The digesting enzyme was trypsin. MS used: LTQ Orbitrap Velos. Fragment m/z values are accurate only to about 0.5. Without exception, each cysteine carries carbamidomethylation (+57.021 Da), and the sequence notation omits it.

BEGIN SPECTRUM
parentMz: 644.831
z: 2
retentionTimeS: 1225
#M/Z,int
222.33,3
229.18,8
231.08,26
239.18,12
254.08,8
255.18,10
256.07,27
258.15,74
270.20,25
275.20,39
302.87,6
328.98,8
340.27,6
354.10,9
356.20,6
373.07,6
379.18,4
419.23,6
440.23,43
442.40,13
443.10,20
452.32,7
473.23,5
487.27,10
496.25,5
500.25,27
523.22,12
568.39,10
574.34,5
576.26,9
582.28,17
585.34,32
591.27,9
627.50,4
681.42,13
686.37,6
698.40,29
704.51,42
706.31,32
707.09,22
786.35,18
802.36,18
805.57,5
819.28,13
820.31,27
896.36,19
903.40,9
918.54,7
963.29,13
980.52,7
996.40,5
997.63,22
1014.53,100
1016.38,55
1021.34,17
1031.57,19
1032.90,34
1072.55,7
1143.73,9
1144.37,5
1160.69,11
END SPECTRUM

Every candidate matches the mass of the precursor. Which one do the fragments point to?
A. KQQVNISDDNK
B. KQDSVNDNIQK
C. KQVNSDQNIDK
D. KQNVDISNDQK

Answer: D
Totals of matched b and y ions: 5 for A, 4 for B, 4 for C and 10 for D.

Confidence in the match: 0.99
Interpreted peaks: 229.18 [a2], 239.18 [b2-18], 258.15 [y2-17], 275.20 [y2], 354.10 [b3-17], 442.40 [a4], 452.32 [b4-18], 487.27 [y4-17], 568.39 [b5-17], 574.34 [y5-17], 585.34 [b5], 591.27 [y5], 681.42 [b6-17], 686.37 [y6-18], 698.40 [b6], 704.51 [y6], 802.36 [y7-17], 819.28 [y7], 918.54 [y8], 996.40 [b9-18], 1014.53 [b9], 1160.69 [y10]